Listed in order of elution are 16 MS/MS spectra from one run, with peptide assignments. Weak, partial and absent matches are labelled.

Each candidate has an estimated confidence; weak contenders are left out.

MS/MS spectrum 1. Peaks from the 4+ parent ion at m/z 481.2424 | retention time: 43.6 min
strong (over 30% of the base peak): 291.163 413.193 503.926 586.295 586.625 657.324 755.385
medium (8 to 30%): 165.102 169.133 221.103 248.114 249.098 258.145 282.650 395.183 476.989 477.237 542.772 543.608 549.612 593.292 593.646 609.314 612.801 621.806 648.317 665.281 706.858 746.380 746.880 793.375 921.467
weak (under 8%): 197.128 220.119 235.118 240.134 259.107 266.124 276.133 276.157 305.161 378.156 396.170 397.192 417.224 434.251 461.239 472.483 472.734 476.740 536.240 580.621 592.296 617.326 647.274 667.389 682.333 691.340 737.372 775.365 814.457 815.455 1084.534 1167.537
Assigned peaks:
276.157: y2 +EK
536.240: y4 +C[+58.0055]V
665.281: y5 +E
793.375: y6 +K
397.192: y6 2+
921.467: y7 +K
461.239: y7 2+
1084.534: y8 +Y
542.772: y8 2+
593.292: y9 2+ +T
621.806: y10 2+ +G
657.324: y11 2+ +A
706.858: y12 2+ +V
755.385: y13 2+ +P
503.926: y13 3+
592.296: y15 3+ +QH
276.133: b2 +FQ
413.193: b3 +H
609.314: b5 +PV
305.161: b5 2+
737.372: b7 +AG
258.145: y2-H2O
647.274: y5-H2O
775.365: y6-H2O
612.801: y10-H2O 2+
648.317: y11-H2O 2+
746.380: y13-H2O 2+
259.107: b2-NH3
395.183: b3-H2O
396.170: b3-NH3
476.740: precursor-H2O 4+
476.989: precursor-NH3 4+
169.133: internal PV-CO
197.128: internal PV
235.118: internal HP
266.124: internal QH
477.237: precursor-NH3 4+ isotope
746.880: y13-H2O 2+ isotope
Sequence: FQHPVAGTYKKEC[+58.0055]VEK, probability 90%

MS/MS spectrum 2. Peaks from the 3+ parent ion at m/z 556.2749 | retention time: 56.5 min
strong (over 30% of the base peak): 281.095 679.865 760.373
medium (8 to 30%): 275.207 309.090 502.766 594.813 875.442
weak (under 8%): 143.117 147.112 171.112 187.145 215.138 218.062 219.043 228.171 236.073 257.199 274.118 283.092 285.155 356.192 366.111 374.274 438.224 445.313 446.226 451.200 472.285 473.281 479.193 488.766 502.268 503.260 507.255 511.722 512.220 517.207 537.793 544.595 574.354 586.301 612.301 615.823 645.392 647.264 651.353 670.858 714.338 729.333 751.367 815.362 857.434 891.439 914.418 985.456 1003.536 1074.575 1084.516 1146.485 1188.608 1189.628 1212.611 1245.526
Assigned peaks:
147.112: y1 +K
275.207: y2 +K
374.274: y3 +V
445.313: y4 +A
574.354: y5 +E
645.392: y6 +A
875.442: y8 +DD
438.224: y8 2+
1003.536: y9 +K
502.268: y9 2+
1074.575: y10 +A
537.793: y10 2+
1188.608: y11 +N
594.813: y11 2+
651.353: y12 2+ +I
679.865: y13 2+ +G
760.373: y14 2+ +C[+58.0055]
309.090: b2 +FC[+58.0055]
366.111: b3 +G
479.193: b4 +I
647.264: b12 2+
257.199: y2-H2O
857.434: y8-H2O
586.301: y11-NH3 2+
670.858: y13-H2O 2+
751.367: y14-H2O 2+
281.095: a2
451.200: a4
143.117: internal GI-CO
171.112: internal GI
219.043: internal C[+58.0055]G
228.171: internal VK
285.155: internal GIN
356.192: internal GINA
Sequence: FC[+58.0055]GINAKDDAEAVKK, probability 90%

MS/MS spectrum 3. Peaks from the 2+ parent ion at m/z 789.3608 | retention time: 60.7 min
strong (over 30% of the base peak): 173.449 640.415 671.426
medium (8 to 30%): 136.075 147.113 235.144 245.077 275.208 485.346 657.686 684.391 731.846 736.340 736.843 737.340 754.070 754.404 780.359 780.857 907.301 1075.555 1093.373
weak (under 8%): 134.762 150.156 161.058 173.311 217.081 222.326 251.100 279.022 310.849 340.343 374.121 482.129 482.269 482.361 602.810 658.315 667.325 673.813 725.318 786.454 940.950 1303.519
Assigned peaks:
147.113: y1 +K
275.208: y2 +K
485.346: y4 +PI
671.426: y5 +W
786.454: y6 +D
1075.555: y8 +C[+58.0055]K
602.810: y9 2+ +E
667.325: y10 2+ +E
731.846: y11 2+ +E
245.077: b2 +DE
374.121: b3 +E
907.301: b7
1093.373: b8 +W
1303.519: b10 +PI
658.315: y10-H2O 2+
217.081: a2
780.359: precursor-H2O 2+
780.857: precursor-NH3 2+
Sequence: DEEEC[+58.0055]KDWPIKK, probability 90%

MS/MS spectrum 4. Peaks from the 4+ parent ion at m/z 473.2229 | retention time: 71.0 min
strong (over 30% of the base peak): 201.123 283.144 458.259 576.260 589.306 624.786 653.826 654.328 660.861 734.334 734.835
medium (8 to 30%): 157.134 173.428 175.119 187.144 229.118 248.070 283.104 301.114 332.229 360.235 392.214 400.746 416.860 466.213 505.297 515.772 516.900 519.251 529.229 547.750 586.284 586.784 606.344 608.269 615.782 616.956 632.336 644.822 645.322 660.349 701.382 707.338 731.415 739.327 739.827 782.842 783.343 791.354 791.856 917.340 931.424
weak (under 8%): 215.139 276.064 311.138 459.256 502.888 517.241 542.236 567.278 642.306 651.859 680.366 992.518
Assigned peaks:
332.229: y3 +GKK
608.269: y5 +C[+58.0055]D
707.338: y6 +V
931.424: y8 +SH
466.213: y8 2+
547.750: y9 2+ +Y
576.260: y10 2+ +G
624.786: y11 2+ +P
416.860: y11 3+
229.118: b2 +DI
529.229: b5 +EGN
642.306: b6 +L
615.782: y11-H2O 2+
201.123: a2
283.104: internal EGN-H2O
301.114: internal EGN
542.236: internal PGYSH
Sequence: DIEGNLPGYSHVC[+58.0055]DGKK, probability 90%

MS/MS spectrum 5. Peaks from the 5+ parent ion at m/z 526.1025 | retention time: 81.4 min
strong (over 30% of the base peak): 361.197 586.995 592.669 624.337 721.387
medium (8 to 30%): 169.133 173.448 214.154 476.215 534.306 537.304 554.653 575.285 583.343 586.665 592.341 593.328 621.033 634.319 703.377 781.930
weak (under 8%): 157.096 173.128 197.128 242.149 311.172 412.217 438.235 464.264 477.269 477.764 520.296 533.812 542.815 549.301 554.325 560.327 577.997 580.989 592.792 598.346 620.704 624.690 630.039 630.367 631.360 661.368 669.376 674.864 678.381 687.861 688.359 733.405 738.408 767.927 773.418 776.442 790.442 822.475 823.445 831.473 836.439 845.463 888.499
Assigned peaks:
537.304: y4
624.337: y5 +S
242.149: b2 +QI
721.387: b6
361.197: b6 2+
542.815: b9 2+ +HIL
592.341: b10 2+ +V
790.442: b14 2+
560.327: b15 3+ +V
598.346: b16 3+ +N
438.235: b4-H2O
575.285: b5-H2O
703.377: b6-H2O
477.269: b8-H2O 2+
477.764: b8-NH3 2+
533.812: b9-H2O 2+
534.306: b9-NH3 2+
583.343: b10-H2O 2+
669.376: b12-NH3 2+
733.405: b13-NH3 2+
781.930: b14-NH3 2+
831.473: b15-NH3 2+
888.499: b16-NH3 2+
214.154: a2
169.133: internal PV-CO
197.128: internal PV
311.172: internal PVN
412.217: internal NIPS
476.215: internal PSYQ
Sequence: QIVDHKHILVNGKPVNIPSYQVK, probability 90%

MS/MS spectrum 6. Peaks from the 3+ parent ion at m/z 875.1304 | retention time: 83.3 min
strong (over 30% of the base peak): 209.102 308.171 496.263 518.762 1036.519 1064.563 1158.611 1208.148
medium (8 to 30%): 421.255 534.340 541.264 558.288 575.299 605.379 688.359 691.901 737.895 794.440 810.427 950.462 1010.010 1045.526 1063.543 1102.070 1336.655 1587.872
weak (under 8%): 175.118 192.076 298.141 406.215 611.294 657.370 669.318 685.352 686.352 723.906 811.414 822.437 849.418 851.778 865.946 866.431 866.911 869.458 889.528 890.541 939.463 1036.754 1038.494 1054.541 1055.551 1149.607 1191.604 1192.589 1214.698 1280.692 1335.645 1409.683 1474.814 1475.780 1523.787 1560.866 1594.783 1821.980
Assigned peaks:
175.118: y1 +R
496.263: y4 +PSH
611.294: y5 +D
810.427: y7 +AK
939.463: y8 +E
1036.519: y9 +P
518.762: y9 2+
1149.607: y10 +I
575.299: y10 2+
1409.683: y12 +C[+58.0055]V
1010.010: y18 2+
1045.526: y19 2+ +A
1102.070: y20 2+ +L
1158.611: y21 2+ +I
1208.148: y22 2+ +V
209.102: b2 +AH
308.171: b3 +V
421.255: b4 +I
534.340: b5 +L
605.379: b6 +A
889.528: b9 +GAR
1214.698: b12 +PID
688.359: b13 2+ +C[+58.0055]
737.895: b14 2+ +V
1587.872: b15 +I
794.440: b15 2+
1064.563: b20 2+
1055.551: b20-H2O 2+
869.458: precursor-NH3 3+
298.141: internal PEA
541.264: internal PEAKD
Sequence: AHVILAGARPIDC[+58.0055]VIPEAKDPSHR, probability 90%

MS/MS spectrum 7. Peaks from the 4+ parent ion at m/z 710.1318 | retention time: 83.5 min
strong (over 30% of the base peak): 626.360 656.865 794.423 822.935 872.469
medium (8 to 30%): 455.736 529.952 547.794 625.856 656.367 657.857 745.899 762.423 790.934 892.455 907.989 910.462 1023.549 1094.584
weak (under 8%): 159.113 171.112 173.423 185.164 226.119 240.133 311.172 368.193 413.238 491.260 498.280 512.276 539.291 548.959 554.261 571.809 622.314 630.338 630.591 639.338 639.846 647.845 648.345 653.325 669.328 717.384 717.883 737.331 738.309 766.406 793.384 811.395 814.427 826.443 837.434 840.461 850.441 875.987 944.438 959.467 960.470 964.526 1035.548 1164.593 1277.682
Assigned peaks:
850.441: y7
1035.548: y9 +GK
1164.593: y10 +E
1277.682: y11 +I
639.338: y11 2+
717.384: y13 2+ +GV
745.899: y14 2+ +G
794.423: y15 2+ +P
529.952: y15 3+
822.935: y16 2+ +G
548.959: y16 3+
872.469: y17 2+ +V
907.989: y18 2+ +A
964.526: y19 2+ +I
811.395: b7
910.462: b8 +V
455.736: b8 2+
1023.549: b9 +I
512.276: b9 2+
1094.584: b10 +A
547.794: b10 2+
630.338: y11-H2O 2+
762.423: y15-CH4SO 2+
790.934: y16-CH4SO 2+
814.427: y16-NH3 2+
875.987: y18-CH4SO 2+
240.133: b2-H2O
793.384: b7-H2O
892.455: b8-H2O
171.112: internal AV
226.119: internal PQ
311.172: internal VGPG
413.238: internal AEVI
653.325: internal PQQAEV
639.846: y11 2+ isotope
717.883: y13 2+ isotope
Sequence: EKPQQAEVIAVGPGGVIEGKEVTM(+15.99)QVK, probability 99%

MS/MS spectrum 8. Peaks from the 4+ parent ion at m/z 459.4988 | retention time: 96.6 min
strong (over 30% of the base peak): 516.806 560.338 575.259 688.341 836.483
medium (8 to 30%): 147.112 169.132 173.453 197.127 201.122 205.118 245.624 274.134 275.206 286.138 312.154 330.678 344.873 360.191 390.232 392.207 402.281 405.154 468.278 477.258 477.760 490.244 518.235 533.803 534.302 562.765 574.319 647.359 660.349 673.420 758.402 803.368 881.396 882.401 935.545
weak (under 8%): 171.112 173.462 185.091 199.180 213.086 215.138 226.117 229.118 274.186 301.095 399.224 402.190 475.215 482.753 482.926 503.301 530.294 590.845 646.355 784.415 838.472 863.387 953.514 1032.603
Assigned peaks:
147.112: y1 +K
275.206: y2 +K
390.232: y3 +D
560.338: y5 +GI
673.420: y6 +L
836.483: y7 +Y
935.545: y8 +V
468.278: y8 2+
1032.603: y9 +P
516.806: y9 2+
344.873: y9 3+
574.319: y10 2+ +D
405.154: b3 +C[+58.0055]RS
518.235: b4 +L
575.259: b5 +G
688.341: b6 +L
803.368: b7 +D
402.190: b7 2+
301.095: b2-NH3
882.401: b8-H2O
490.244: a4
660.349: a6
169.132: internal PV-CO
171.112: internal LG
185.091: internal DP-CO
197.127: internal PV
201.122: internal SL
213.086: internal DP
229.118: internal LD
286.138: internal GLD
312.154: internal DPV
360.191: internal PVY
399.224: internal LGLD
475.215: internal DPVY
530.294: internal PVYLG
Sequence: C[+58.0055]RSLGLDPVYLGIDKK, probability 90%

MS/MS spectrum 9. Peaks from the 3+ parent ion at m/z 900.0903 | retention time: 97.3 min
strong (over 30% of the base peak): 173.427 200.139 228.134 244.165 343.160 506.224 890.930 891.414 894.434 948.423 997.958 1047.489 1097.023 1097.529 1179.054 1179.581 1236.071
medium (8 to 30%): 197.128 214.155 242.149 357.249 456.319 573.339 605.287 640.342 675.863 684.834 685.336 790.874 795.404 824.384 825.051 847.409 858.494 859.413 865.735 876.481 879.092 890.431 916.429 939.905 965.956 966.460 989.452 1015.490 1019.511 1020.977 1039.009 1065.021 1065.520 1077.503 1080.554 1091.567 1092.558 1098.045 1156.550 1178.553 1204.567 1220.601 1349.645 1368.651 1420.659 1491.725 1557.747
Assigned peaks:
573.339: y5
858.494: y8 +ATL
1019.511: y9 +C[+58.0055]
1368.651: y12 +PDH
684.834: y12 2+
891.414: y15 2+ +HM[+15.9949]E
948.423: y16 2+ +N
997.958: y17 2+ +V
1047.489: y18 2+ +V
1097.023: y19 2+ +V
1178.553: y20 2+ +Y
1236.071: y21 2+ +D
824.384: y21 3+
228.134: b2 +NL
343.160: b3 +D
506.224: b4 +Y
605.287: b5 +V
939.905: y16-NH3 2+
965.956: y17-CH4SO 2+
989.452: y17-NH3 2+
1015.490: y18-CH4SO 2+
1065.021: y19-CH4SO 2+
200.139: a2
685.336: y12 2+ isotope
966.460: y17-CH4SO 2+ isotope
1065.520: y19-CH4SO 2+ isotope
1097.529: y19 2+ isotope
1179.054: y20 2+ isotope
Sequence: NLDYVVVNHM[+15.9949]EPDHC[+58.0055]ATLGEIVR, probability 90%

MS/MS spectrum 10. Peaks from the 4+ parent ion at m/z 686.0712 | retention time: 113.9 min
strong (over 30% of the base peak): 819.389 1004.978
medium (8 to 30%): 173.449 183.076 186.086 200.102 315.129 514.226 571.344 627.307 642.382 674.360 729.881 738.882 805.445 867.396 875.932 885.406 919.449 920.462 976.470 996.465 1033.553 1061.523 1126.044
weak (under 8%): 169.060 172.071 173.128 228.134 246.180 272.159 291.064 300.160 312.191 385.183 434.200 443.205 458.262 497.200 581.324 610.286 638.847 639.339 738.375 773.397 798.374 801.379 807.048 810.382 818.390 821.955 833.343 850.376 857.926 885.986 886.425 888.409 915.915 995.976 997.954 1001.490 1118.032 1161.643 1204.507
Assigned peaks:
246.180: y2 +VK
200.102: b2 +AQ
385.183: b4 +GQ
514.226: b5 +E
627.307: b6 +I
798.374: b8 +GN
885.406: b9 +S
183.076: b2-NH3
497.200: b5-NH3
610.286: b6-NH3
867.396: b9-H2O
Sequence: AQGQEIGNSLC[+58.0055]EEDKLDYALEMVK, probability 90%

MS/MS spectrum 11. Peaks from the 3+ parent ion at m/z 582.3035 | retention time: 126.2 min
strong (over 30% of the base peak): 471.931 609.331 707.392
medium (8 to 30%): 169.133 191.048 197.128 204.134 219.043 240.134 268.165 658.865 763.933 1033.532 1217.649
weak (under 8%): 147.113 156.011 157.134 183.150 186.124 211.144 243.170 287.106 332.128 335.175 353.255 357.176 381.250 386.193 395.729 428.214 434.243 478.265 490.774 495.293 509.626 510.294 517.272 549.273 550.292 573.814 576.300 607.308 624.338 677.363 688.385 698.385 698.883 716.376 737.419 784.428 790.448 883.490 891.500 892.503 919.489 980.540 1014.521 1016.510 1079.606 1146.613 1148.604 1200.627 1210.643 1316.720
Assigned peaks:
147.113: y1 +K
204.134: y2 +G
335.175: y3 +M
434.243: y4 +V
549.273: y5 +D
677.363: y6 +K
790.448: y7 +L
395.729: y7 2+
919.489: y8 +E
1033.532: y9 +N
517.272: y9 2+
1146.613: y10 +L
573.814: y10 2+
1217.649: y11 +A
609.331: y11 2+
1316.720: y12 +V
658.865: y12 2+
707.392: y13 2+ +P
471.931: y13 3+
763.933: y14 2+ +L
509.626: y14 3+
219.043: b2 +GC[+58.0055]
332.128: b3 +L
186.124: y2-H2O
1016.510: y9-NH3
1200.627: y11-NH3
698.385: y13-H2O 2+
698.883: y13-NH3 2+
191.048: a2
576.300: precursor-H2O 3+
169.133: internal PV-CO
183.150: internal LP-CO
197.128: internal PV
211.144: internal LP
268.165: internal PVA
357.176: internal LNE
381.250: internal LPVA
428.214: internal ALNE
495.293: internal PVALN
624.338: internal PVALNE
Sequence: GC[+58.0055]LPVALNELKDVMGK, probability 90%

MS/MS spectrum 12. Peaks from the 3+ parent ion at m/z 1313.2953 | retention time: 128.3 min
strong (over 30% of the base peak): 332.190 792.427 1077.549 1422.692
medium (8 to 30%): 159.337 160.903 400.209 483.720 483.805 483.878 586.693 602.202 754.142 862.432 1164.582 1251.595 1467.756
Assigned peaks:
332.190: y3 +NAK
792.427: y7
1077.549: y10 +PST
1164.582: y11 +S
1467.756: b12
862.432: b15 2+ +ANA
Sequence: LITQLFGDRM[+15.9949]YIANATGC[+58.0055]SSIWGNSSPSTPYTVNAK, probability 60%

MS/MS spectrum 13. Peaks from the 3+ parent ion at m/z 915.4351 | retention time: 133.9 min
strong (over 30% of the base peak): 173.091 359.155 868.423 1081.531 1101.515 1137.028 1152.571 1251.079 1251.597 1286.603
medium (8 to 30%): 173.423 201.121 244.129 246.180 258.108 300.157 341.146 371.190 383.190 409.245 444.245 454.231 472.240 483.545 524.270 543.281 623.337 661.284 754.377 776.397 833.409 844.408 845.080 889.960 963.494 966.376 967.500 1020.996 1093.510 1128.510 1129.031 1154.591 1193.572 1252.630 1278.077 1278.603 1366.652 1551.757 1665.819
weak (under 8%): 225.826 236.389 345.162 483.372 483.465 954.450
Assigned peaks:
246.180: y2 +VK
409.245: y3 +Y
524.270: y4 +D
623.337: y5 +V
754.377: y6 +M
868.423: y7 +N
967.500: y8 +V
1081.531: y9 +N
1152.571: y10 +A
1366.652: y12 +DV
1551.757: y14 +GK
776.397: y14 2+
1665.819: y15 +N
833.409: y15 2+
889.960: y16 2+ +L
963.494: y17 2+ +F
1020.996: y18 2+ +D
1101.515: y19 2+ +C[+58.0055]
1137.028: y20 2+ +A
1193.572: y21 2+ +I
1251.079: y22 2+ +D
1286.603: y23 2+ +A
173.091: b2 +TA
244.129: b3 +A
359.155: b4 +D
472.240: b5 +I
543.281: b6 +A
966.376: b9 +C[+58.0055]DF
1128.510: y20-NH3 2+
1278.077: y23-NH3 2+
341.146: b4-H2O
454.231: b5-H2O
444.245: a5
258.108: internal AAD
300.157: internal ADI
371.190: internal AADI
Sequence: TAADIAC[+58.0055]DFLNGKDVANVNMVDYVK, probability 90%

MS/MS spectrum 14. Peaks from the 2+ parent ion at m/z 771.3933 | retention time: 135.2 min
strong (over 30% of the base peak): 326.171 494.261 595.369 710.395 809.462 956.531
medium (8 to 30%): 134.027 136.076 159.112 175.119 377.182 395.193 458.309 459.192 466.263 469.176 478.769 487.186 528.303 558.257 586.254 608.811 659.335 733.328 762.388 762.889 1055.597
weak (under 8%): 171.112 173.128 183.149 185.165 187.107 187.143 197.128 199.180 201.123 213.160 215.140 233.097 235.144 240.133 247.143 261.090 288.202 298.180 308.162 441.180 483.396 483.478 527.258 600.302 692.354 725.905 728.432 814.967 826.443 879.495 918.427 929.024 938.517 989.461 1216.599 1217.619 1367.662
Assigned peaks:
175.119: y1 +R
288.202: y2 +L
458.309: y4 +GL
595.369: y5 +H
710.395: y6 +D
809.462: y7 +V
956.531: y8 +F
478.769: y8 2+
1055.597: y9 +V
528.303: y9 2+
608.811: y10 2+ +C[+58.0055]
659.335: y11 2+ +T
326.171: b3 +[-17.0265]-QLT
487.186: b4 +C[+58.0055]
586.254: b5 +V
733.328: b6 +F
1367.662: b12
938.517: y8-H2O
600.302: y10-NH3 2+
308.162: b3-H2O
469.176: b4-H2O
197.128: a2
298.180: a3
459.192: a4
558.257: a5
762.388: precursor-H2O 2+
171.112: internal GL
187.143: internal LT-CO
215.140: internal LT
233.097: internal C[+58.0055]V-CO
247.143: internal VF
261.090: internal C[+58.0055]V
762.889: precursor-H2O 2+ isotope
Sequence: [-17.0265]-QLTC[+58.0055]VFVDHGLLR, probability 90%

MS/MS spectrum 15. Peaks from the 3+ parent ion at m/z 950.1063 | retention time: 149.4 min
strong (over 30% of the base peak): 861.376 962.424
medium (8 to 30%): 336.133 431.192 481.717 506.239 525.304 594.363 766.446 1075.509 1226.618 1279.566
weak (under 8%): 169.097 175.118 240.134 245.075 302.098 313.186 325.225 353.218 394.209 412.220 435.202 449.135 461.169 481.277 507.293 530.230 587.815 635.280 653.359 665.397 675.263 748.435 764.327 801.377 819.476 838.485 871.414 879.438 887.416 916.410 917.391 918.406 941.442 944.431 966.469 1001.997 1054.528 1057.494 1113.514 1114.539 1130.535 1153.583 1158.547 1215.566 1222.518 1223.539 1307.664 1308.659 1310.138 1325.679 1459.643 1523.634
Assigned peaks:
175.118: y1 +R
336.133: y2 +C[+58.0055]
435.202: y3 +V
506.239: y4 +A
635.280: y5 +E
764.327: y6 +E
861.376: y7 +P
431.192: y7 2+
962.424: y8 +T
481.717: y8 2+
1075.509: y9 +I
1279.566: y11 +GM[+15.9949]
1523.634: y13 +DE
412.220: b5
525.304: b6 +I
653.359: b7 +Q
766.446: b8 +I
1113.514: b11 +AC[+58.0055]D
1226.618: b12 +L
1325.679: b13 +V
1057.494: y9-H2O
1158.547: y10-CH4SO
1215.566: y11-CH4SO
1459.643: y13-CH4SO
917.391: y16-NH3 2+
394.209: b5-H2O
507.293: b6-H2O
748.435: b8-H2O
819.476: b9-H2O
1307.664: b13-H2O
1308.659: b13-NH3
944.431: precursor-NH3 3+
169.097: internal AP
240.134: internal APA
245.075: internal DE
302.098: internal DEG
313.186: internal AIQ
353.218: internal PAAI
449.135: internal DEGM[+15.9949]
461.169: internal IAC[+58.0055]D
481.277: internal PAAIQ
594.363: internal PAAIQI
Sequence: TAPAAIQIAC[+58.0055]DLVDEGM[+15.9949]ITPEEAVC[+58.0055]R, probability 90%

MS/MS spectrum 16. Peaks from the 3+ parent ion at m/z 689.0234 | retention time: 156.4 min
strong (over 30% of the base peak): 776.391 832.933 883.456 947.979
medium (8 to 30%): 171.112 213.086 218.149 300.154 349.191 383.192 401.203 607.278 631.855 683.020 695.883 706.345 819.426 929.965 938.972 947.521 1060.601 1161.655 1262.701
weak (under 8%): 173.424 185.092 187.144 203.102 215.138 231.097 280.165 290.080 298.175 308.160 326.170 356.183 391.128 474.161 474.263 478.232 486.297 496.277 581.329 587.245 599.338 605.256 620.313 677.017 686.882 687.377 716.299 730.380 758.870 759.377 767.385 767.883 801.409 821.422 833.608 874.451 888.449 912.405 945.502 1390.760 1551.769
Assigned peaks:
218.149: y2 +AK
349.191: y3 +M
478.232: y4 +E
607.278: y5 +E
706.345: y6 +V
819.426: y7 +L
947.521: y8 +K
474.263: y8 2+
1060.601: y9 +I
1161.655: y10 +T
581.329: y10 2+
1262.701: y11 +T
631.855: y11 2+
1390.760: y12 +Q
695.883: y12 2+
1551.769: y13 +C[+58.0055]
776.391: y13 2+
832.933: y14 2+ +I
883.456: y15 2+ +T
947.979: y16 2+ +E
171.112: b2 +GL
300.154: b3 +E
401.203: b4 +T
801.409: y7-H2O
686.882: y12-H2O 2+
687.377: y12-NH3 2+
767.385: y13-H2O 2+
767.883: y13-NH3 2+
874.451: y15-H2O 2+
938.972: y16-H2O 2+
383.192: b4-H2O
496.277: b5-H2O
683.020: precursor-H2O 3+
185.092: internal TT-H2O
187.144: internal TI-CO
203.102: internal TT
213.086: internal ET-H2O
215.138: internal TI
231.097: internal ET
290.080: internal C[+58.0055]Q
391.128: internal C[+58.0055]QT
Sequence: GLETIC[+58.0055]QTTIKLVEEMAK, probability 90%

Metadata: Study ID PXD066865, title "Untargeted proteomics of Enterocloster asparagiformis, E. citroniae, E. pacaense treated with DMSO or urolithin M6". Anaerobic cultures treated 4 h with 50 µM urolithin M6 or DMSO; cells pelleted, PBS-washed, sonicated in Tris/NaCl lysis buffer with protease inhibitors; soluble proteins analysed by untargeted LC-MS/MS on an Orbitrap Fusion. Conditions of this sample: material: cell lysate; treatment: vehicle (DMSO); time: 4 h. Protease for the digest: trypsin. The measurements were made on Orbitrap Fusion.